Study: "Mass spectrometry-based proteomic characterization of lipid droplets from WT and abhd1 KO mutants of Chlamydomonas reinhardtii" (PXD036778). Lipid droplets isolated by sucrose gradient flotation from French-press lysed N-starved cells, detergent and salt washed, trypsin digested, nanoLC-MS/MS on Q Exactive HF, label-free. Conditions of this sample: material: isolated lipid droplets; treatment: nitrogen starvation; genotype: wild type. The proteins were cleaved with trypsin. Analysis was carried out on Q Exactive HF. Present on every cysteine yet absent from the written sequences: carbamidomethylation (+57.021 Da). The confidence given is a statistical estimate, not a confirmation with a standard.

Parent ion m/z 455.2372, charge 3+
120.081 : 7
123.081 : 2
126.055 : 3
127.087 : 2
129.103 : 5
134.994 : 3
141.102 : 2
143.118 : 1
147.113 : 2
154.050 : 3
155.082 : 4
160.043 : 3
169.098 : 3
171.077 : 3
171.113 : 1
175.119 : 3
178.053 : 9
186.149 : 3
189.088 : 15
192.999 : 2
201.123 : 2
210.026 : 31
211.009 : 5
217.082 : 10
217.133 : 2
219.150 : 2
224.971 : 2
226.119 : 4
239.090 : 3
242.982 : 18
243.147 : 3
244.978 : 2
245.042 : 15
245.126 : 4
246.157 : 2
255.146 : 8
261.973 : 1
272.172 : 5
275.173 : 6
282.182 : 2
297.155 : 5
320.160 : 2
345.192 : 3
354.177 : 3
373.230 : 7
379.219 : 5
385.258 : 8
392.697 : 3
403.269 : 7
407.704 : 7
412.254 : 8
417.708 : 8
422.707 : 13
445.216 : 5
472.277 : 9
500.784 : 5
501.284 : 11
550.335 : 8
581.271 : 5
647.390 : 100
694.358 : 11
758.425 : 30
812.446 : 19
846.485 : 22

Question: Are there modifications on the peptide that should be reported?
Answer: None to report.

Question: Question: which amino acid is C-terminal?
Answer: The residue is lysine (K).

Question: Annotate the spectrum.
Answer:
147.113 y1 +K
275.173 y3 +GA
403.269 y4 +K
550.335 y5 +F
647.390 y6 +P
846.485 y8 +AQ
472.277 y9++ +P
500.784 y10++ +G
217.082 b2 +SE
129.103 y1-H2O
201.123 y2-NH3
385.258 y4-H2O
758.425 y7-NH3
189.088 a2
127.087 internal GP-CO
141.102 internal PA-CO
155.082 internal GP
169.098 internal PA
226.119 internal QP
297.155 internal PAQ
354.177 internal GPAQ
501.284 internal QPFK
120.081 imm(F)

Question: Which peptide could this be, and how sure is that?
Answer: SEFGPAQPFKGAK [99%]

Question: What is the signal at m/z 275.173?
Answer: The signal at m/z 275.173 is annotated y3: the last 3 residues (GAK), charge 1+.

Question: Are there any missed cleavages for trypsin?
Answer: The enzyme failed to cut after K10, giving a count of 1.

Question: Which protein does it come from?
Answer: Adenosylhomocysteinase (CHLRE_03g204250v5, A8IXE0), residues 43 to 55.

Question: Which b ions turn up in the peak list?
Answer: b2.